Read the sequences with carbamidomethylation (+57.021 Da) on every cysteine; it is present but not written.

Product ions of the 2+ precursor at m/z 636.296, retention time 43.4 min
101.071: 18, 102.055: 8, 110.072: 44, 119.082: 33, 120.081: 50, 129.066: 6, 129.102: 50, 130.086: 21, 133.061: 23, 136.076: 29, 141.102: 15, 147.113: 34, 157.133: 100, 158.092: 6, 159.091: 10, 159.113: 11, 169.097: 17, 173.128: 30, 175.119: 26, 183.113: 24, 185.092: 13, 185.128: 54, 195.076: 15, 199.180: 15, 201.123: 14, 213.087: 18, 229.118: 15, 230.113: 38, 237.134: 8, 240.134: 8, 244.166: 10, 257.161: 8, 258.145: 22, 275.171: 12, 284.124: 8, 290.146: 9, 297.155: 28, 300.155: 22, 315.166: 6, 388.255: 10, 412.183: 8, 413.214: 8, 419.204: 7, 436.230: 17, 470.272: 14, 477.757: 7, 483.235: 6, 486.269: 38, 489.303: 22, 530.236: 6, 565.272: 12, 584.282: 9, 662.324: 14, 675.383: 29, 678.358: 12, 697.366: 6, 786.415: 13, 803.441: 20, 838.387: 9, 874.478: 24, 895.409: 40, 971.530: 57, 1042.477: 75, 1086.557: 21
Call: TQFGCLEGFGR (high, 99%)
Elemental formula: C55H82N16O17S; Matched intensity: 25%; Stretches of unproven order: T1-Q2, G8-G10
Fragment matches: 101.07: Q immonium | 102.06: E immonium | 120.08: F immonium | 158.09: y1-NH3 | 175.12: y1 | 213.09: b2-NH3 | 230.11: b2 | 419.20: y4-NH3 | 436.23: y4 | 565.27: y5 | 678.36: y6 | 838.39: y7 | 895.41: y8 | 1042.48: y9
Probable second peptide in the scan: ALDPAQWTIQK (2+), giving 147.11: y1 | 185.13: b2 | 275.17: y2 | 300.16: b3 | 388.26: y3 | 489.30: y4 | 675.38: y5 | 803.44: y6 | 874.48: y7 | 971.53: y8 | 1086.56: y9

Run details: Proteins were subjected to digestion with trypsin. MS used: Q Exactive HF-X.